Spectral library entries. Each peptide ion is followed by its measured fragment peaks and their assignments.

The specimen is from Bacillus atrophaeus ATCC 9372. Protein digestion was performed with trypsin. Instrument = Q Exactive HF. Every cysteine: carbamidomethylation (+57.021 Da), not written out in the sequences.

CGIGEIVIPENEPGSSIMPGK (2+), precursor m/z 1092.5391
218.059 = 6% b_2, 300.153 = 6% int IGE, 301.187 = 24% y_3, 303.149 = 5% a_3, 331.142 = 15% b_3, 388.166 = 5% b_4, 399.221 = 8% int GEIV, 432.227 = 7% y_4, 470.186 = 4% int PENE, 489.211 = 4% a_5,
499.198 = 5% b_5-H2O, 517.208 = 15% b_5, 571.256 = 6%, 573.270 = 5% int PGSSIM, 585.270 = 7%, 602.296 = 10% a_6, 612.277 = 6% b_6-H2O, 616.272 = 6%, 630.290 = 14% b_6, 684.342 = 5%,
701.365 = 11% y_7-H2O, 711.351 = 9% b_7-H2O, 712.343 = 5%, 729.360 = 32% b_7, 814.453 = 6% a_8, 824.434 = 5% b_8-H2O, 842.441 = 11% b_8, 873.450 = 28% y_9, 911.415 = 7%, 1024.441 = 5%,
1025.432 = 7%, 1042.451 = 15%, 1043.441 = 7%, 1116.527 = 5% y_11, 1155.528 = 5%, 1324.624 = 5% y_13-H2O, 1342.629 = 100% y_13, 1455.713 = 19% y_14, 1554.779 = 14% y_15, 1667.838 = 4%
Confidence: very strong

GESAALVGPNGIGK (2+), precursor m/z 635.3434
110.072 = 42%, 120.368 = 10%, 129.102 = 81% y_1-H2O, 130.087 = 13% y_1-NH3, 132.641 = 10%, 136.076 = 22%, 147.113 = 20% y_1, 159.075 = 12% a_2, 175.119 = 33%, 187.071 = 18% b_2,
204.134 = 21% y_2, 230.114 = 18% int SAA, 256.093 = 12% b_3-H2O, 269.124 = 11% int GPN, 286.145 = 12%, 353.489 = 12%, 382.205 = 16%, 440.189 = 16%, 468.179 = 17%, 469.782 = 12%,
555.360 = 49%, 585.336 = 16% y_6, 605.268 = 16%, 615.254 = 16%, 626.320 = 18%, 626.771 = 17%, 642.356 = 100% y_7, 654.431 = 56%, 699.146 = 12%, 741.425 = 60% y_8,
776.413 = 24%, 779.316 = 19%, 788.823 = 16%, 801.494 = 42%, 818.252 = 12%, 852.855 = 22%, 854.507 = 31% y_9, 925.543 = 30% y_10
Confidence: very strong

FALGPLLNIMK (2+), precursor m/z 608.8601
84.045 = 5%, 84.081 = 13% imm K-NH3, 86.097 = 100% imm L/I, 89.060 = 4%, 101.071 = 4%, 102.055 = 5%, 104.053 = 4% imm M, 120.081 = 79% imm F, 120.090 = 5%, 129.102 = 16% y_1-H2O,
130.086 = 6% y_1-NH3, 133.086 = 5%, 136.075 = 15%, 147.112 = 13% y_1, 155.081 = 5% int GP, 157.134 = 7%, 175.119 = 7%, 191.117 = 37% a_2, 211.144 = 5% int PL, 219.112 = 47% b_2,
268.165 = 5% int LGP, 278.152 = 6% y_2, 391.235 = 4% y_3, 411.187 = 5%, 414.753 = 26% y_7^2, 438.272 = 5% int PLLN, 443.260 = 4% y_8^2, 479.233 = 6%, 488.245 = 5% y_4-NH3, 505.277 = 8% y_4,
535.772 = 5%, 544.777 = 19%, 591.346 = 9%, 599.822 = 13%, 600.313 = 10%, 618.362 = 10% y_5, 731.445 = 9% y_6, 828.500 = 23% y_7, 885.518 = 35% y_8, 998.599 = 14% y_9
Confidence: very strong

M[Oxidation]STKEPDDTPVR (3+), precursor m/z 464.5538
102.055 = 7% imm E, 119.086 = 100%, 129.102 = 34%, 143.082 = 8%, 153.066 = 7%, 171.076 = 10% b_2-CH4SO, 175.119 = 29% y_1, 186.123 = 28% y_3^2, 189.087 = 10% int ST, 195.112 = 6%,
207.079 = 6% a_2, 223.063 = 12%, 235.075 = 6% b_2, 274.188 = 9% y_2, 328.113 = 6% int PDD, 352.943 = 15%, 359.028 = 14%, 359.190 = 9% int TKE, 361.026 = 58%, 370.955 = 32%,
371.180 = 6%, 371.239 = 100% y_3, 400.201 = 12% y_7^2, 428.211 = 7%, 429.089 = 11%, 431.087 = 41%, 443.220 = 10% parent-CH4SO^3, 446.227 = 11% int STKE, 456.209 = 10% y_8-NH3^2, 472.289 = 36% y_4,
529.263 = 6% b_5-CH4SO, 569.305 = 8% y_5-H2O, 587.314 = 28% y_5, 593.263 = 7% b_5, 627.797 = 7%, 668.290 = 6%, 702.339 = 18% y_6, 799.395 = 57% y_7, 800.388 = 22%, 928.433 = 17% y_8
Confidence: very strong

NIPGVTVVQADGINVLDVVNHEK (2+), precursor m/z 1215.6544
200.139 = 32% a_2, 226.155 = 15%, 228.134 = 14% b_2, 254.149 = 39% int PGV, 337.186 = 29%, 355.197 = 28% int PGVT, 410.238 = 8%, 413.213 = 14% y_3, 426.272 = 9%, 436.255 = 29%,
454.266 = 33% int PGVTV, 481.277 = 10% b_5, 527.254 = 24% y_4, 535.323 = 9%, 553.334 = 29% int PGVTVV, 626.323 = 19% y_5, 663.380 = 12% b_7-H2O, 681.396 = 32% b_7, 725.394 = 30% y_6, 752.434 = 10%,
780.469 = 11% b_8, 840.420 = 19% y_7, 867.457 = 28%, 953.504 = 20% y_8, 1052.579 = 9% y_9, 1093.583 = 27% y_21-NH3^2, 1102.091 = 100% y_21^2, 1166.614 = 34% y_10, 1336.719 = 52% y_12, 1451.744 = 33% y_13,
1505.746 = 8% y_14-NH3, 1522.782 = 43% y_14, 1632.838 = 8% y_15-H2O, 1633.815 = 35% y_15-NH3, 1650.840 = 34% y_15, 1749.911 = 50% y_16, 1848.993 = 12% y_17, 1849.970 = 12%, 1950.040 = 20% y_18, 2203.177 = 11% y_21
Confidence: very strong